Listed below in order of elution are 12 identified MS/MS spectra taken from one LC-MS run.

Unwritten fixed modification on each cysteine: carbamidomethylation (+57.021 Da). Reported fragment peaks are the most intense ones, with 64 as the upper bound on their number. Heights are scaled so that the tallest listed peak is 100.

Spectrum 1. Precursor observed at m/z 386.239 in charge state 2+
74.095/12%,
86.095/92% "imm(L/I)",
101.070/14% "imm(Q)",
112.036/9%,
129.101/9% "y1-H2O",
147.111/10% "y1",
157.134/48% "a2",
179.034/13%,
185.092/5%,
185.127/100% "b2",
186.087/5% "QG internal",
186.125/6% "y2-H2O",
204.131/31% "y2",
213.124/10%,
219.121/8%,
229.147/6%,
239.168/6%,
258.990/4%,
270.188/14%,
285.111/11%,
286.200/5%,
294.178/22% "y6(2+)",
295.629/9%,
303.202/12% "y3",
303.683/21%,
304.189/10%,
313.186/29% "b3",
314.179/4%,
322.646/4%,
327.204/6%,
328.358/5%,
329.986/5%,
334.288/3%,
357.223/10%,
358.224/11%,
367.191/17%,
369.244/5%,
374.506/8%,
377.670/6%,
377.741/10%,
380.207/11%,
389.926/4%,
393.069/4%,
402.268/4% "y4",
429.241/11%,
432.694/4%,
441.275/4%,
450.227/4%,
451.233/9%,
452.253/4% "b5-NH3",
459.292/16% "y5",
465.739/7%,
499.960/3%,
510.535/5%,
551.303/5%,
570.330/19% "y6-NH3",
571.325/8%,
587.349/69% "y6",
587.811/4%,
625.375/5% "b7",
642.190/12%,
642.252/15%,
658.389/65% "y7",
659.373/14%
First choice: IAQGVVGK
Estimated confidence: 99%

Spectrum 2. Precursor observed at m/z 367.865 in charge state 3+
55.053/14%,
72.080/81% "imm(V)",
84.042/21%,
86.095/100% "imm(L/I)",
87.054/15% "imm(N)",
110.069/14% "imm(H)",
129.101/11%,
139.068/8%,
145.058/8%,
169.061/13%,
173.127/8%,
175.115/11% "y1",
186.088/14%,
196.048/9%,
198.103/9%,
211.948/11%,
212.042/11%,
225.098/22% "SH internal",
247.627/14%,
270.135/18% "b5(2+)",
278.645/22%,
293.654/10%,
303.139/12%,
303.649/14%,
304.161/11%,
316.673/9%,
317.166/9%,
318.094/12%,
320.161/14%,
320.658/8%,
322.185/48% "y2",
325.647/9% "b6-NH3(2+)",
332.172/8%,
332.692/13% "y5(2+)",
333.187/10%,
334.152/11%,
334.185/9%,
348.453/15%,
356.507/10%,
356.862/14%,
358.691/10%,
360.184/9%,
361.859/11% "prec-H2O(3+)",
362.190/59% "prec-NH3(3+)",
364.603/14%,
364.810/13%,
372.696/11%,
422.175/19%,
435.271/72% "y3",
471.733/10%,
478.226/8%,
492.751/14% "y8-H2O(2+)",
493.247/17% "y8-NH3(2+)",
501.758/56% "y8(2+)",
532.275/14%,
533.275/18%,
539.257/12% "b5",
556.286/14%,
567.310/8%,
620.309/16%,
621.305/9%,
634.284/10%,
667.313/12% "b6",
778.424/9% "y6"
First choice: VSHNTQLFR
Estimated confidence: 99%

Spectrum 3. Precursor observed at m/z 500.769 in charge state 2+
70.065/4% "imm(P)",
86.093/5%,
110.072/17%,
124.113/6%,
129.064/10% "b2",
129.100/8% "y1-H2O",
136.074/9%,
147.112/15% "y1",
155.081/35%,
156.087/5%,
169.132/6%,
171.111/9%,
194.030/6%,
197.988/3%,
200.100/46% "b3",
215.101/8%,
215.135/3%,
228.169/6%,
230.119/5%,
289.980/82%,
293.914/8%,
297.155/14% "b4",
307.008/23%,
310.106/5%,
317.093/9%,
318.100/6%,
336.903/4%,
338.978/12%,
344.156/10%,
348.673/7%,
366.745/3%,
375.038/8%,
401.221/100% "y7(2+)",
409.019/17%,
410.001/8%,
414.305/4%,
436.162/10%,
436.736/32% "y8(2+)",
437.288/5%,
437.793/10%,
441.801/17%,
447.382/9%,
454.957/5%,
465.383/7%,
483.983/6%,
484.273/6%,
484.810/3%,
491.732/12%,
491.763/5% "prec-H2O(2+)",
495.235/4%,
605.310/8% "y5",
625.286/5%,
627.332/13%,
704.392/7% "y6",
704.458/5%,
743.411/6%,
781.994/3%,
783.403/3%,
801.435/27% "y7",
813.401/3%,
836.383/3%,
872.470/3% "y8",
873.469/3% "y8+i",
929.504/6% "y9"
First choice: AGAPVDETIK
Estimated confidence: 99%

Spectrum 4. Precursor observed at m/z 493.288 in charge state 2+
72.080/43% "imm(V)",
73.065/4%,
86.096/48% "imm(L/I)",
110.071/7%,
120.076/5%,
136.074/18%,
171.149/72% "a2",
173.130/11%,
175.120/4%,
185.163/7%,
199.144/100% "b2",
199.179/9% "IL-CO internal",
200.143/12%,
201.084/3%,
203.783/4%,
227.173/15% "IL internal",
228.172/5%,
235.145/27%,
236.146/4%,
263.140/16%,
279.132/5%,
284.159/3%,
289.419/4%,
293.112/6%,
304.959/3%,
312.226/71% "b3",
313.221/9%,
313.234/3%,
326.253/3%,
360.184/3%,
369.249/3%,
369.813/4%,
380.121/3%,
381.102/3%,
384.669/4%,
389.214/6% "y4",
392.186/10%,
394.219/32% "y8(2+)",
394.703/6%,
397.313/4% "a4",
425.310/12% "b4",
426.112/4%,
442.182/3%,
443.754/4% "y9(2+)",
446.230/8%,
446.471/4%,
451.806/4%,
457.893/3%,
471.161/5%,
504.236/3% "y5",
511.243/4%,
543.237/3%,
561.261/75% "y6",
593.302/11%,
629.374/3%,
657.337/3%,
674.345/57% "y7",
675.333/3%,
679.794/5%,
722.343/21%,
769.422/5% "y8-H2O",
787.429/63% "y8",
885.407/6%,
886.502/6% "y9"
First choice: VVILGDGNAK
Estimated confidence: 99%

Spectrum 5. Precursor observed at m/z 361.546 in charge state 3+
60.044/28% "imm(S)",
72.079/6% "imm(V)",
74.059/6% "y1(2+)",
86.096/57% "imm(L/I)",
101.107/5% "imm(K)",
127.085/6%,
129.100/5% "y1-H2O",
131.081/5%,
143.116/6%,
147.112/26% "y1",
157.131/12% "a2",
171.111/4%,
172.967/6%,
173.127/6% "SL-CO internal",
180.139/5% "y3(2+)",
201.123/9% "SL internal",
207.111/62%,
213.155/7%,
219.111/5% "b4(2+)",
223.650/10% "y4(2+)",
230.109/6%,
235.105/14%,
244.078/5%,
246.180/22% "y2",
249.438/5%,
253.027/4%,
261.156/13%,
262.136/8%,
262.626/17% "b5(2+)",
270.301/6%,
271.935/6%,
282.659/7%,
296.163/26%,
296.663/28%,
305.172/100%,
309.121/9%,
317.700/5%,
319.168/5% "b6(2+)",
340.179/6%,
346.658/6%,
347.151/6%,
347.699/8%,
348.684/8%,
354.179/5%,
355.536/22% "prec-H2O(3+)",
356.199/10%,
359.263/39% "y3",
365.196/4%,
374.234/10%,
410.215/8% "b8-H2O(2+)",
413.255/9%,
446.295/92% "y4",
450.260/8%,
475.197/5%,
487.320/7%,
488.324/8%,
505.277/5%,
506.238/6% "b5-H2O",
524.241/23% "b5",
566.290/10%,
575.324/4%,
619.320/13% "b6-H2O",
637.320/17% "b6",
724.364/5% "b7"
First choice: ALHDSLSIVK
Estimated confidence: 99%

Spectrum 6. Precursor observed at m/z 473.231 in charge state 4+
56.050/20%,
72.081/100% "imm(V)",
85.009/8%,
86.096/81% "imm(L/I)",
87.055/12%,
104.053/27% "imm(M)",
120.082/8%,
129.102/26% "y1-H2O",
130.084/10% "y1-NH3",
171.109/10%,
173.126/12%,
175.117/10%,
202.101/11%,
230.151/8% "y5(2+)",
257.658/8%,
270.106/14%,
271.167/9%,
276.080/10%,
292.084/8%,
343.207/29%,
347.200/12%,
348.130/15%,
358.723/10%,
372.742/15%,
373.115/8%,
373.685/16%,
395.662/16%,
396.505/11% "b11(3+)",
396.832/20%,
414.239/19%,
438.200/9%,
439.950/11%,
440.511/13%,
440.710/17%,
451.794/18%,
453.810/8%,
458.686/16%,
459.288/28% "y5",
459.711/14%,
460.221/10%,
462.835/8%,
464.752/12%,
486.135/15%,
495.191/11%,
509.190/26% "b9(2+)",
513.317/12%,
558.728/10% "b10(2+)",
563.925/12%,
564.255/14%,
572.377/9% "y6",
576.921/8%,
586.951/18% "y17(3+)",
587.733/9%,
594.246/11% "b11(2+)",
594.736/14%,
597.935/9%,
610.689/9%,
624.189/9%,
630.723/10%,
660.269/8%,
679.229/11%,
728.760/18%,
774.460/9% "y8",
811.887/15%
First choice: MHACGHDAHVAMLLGAAK
Estimated confidence: 90%

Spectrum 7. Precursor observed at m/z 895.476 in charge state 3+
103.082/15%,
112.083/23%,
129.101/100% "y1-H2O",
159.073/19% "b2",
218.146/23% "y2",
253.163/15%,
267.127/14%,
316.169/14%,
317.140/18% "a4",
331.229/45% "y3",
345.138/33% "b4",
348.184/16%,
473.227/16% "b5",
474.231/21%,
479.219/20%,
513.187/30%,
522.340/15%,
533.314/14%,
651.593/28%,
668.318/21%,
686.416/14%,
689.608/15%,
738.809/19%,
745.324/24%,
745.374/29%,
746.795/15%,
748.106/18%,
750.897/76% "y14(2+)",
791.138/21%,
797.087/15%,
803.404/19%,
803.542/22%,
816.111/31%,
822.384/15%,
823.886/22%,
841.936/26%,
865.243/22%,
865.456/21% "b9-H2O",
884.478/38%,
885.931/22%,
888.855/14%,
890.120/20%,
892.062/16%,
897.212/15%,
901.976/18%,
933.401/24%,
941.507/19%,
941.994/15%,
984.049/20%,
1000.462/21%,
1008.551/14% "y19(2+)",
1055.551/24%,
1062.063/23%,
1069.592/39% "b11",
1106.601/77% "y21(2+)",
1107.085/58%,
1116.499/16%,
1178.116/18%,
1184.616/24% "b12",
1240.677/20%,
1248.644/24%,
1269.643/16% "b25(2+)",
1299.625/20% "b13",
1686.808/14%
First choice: TGGEKPVTISVDDGIRPNTTLSDLAK
Estimated confidence: 90%

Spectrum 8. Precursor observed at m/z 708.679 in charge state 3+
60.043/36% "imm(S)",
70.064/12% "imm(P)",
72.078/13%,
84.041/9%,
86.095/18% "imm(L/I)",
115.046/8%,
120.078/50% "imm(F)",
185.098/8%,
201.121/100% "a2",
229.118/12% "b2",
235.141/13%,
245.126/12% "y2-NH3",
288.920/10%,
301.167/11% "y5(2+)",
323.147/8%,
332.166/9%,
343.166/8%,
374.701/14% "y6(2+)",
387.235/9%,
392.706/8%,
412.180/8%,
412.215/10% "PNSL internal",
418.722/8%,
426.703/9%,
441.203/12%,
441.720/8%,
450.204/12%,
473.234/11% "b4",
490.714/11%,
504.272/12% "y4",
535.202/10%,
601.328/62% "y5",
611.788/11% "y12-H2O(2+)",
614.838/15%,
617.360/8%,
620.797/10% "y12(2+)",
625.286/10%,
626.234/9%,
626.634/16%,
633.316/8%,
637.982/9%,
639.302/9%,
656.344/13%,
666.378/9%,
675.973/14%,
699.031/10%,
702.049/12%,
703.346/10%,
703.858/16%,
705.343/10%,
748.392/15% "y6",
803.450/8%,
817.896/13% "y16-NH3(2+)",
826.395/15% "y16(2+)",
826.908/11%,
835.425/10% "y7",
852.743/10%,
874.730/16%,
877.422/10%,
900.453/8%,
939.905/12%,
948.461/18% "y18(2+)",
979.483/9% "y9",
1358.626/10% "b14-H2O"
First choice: DIPFPNSLSSSGSSFPELSR
Estimated confidence: 90%

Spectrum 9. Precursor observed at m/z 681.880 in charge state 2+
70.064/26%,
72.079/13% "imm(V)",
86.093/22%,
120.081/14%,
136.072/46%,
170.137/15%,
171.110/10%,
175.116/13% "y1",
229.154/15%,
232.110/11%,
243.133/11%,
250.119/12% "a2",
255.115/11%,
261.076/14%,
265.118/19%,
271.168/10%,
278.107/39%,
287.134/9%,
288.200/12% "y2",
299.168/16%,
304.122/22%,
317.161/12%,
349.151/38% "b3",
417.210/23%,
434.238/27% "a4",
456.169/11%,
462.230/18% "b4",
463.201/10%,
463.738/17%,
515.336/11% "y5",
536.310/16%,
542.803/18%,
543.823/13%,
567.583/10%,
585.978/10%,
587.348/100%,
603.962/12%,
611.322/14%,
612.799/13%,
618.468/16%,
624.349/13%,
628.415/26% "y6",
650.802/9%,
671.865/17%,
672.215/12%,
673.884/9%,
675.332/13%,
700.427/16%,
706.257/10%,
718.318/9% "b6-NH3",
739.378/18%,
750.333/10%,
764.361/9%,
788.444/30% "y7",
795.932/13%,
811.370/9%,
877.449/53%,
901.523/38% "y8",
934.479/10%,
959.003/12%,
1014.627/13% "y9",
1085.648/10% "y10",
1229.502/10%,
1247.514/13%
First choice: YNAILCIGAVIR
Estimated confidence: 99%

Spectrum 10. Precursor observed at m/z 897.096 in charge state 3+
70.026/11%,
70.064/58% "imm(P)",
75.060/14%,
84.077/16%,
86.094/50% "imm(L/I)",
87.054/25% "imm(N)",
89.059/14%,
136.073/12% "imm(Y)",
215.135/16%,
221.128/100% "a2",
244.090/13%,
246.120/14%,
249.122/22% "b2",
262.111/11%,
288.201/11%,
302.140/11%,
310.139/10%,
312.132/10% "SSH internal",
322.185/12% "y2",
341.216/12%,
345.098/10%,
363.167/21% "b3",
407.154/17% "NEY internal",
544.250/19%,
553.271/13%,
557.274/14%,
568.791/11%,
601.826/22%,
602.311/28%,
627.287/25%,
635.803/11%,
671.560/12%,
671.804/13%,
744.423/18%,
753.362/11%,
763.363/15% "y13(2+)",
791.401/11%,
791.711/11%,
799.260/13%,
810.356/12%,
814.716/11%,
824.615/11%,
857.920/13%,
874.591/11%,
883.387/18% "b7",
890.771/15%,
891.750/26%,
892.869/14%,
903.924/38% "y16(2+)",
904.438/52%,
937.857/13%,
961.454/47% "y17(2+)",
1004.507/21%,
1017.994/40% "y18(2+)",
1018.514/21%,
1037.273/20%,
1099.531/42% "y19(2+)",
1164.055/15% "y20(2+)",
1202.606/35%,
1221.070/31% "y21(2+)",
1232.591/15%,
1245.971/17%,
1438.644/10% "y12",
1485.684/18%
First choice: TFNEYLDPIASSHFTTEGEVEFR
Estimated confidence: 90%

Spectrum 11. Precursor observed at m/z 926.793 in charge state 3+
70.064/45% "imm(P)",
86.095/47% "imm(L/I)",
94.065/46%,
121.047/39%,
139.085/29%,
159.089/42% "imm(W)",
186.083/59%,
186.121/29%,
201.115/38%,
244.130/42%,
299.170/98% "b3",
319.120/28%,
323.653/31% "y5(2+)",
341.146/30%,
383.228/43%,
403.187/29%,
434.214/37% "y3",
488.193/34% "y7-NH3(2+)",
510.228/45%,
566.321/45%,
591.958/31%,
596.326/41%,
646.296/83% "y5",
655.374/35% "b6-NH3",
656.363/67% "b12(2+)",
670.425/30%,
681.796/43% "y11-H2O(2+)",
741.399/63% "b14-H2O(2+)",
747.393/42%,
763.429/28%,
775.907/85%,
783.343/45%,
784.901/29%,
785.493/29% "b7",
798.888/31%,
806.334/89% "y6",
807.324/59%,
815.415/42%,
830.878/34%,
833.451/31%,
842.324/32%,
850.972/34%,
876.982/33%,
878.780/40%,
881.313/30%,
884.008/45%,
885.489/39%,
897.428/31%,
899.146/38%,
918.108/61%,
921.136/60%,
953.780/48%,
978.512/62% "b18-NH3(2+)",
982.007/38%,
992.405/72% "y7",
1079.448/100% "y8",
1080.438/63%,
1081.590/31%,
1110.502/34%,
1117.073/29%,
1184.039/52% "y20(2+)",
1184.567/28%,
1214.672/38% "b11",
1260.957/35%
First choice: ANLILFLADKDPSTSLSWCPDCVR
Estimated confidence: 90%

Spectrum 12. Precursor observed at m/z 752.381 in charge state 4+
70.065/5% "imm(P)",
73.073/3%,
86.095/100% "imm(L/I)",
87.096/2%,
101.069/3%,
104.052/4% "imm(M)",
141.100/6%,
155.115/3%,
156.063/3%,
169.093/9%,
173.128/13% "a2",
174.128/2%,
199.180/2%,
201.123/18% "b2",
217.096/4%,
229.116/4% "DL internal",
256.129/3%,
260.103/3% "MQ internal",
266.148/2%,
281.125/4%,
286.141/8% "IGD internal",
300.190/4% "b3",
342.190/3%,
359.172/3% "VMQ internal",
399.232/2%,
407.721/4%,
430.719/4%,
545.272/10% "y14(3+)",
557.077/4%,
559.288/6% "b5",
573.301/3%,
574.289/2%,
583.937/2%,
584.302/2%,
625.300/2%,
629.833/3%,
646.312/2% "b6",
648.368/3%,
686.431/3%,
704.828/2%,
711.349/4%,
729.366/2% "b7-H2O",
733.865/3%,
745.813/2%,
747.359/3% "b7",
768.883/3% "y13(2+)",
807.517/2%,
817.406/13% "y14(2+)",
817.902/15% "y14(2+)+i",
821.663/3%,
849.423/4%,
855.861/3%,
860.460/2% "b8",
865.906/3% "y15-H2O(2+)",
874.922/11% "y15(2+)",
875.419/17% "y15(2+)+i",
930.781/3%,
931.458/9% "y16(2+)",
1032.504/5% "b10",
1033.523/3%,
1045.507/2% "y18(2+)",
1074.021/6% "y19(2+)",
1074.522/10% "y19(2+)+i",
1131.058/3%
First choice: TVVMQSTIGDLIDPAGWAEWDKDFALK
Estimated confidence: 90%

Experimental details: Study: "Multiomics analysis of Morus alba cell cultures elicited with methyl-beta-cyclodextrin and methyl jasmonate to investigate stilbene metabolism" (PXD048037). The sample comes from Morus alba. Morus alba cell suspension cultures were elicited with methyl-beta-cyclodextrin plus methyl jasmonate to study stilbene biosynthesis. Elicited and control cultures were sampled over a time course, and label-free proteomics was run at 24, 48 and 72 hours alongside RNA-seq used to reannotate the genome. Recorded for this sample: material: suspension culture cells; extract: total protein, phenol extraction, tryptic digest; time: 72 h. Proteins were subjected to digestion with trypsin. MS2 spectra: CID, acquired on 6550 iFunnel Q-TOF LC/MS.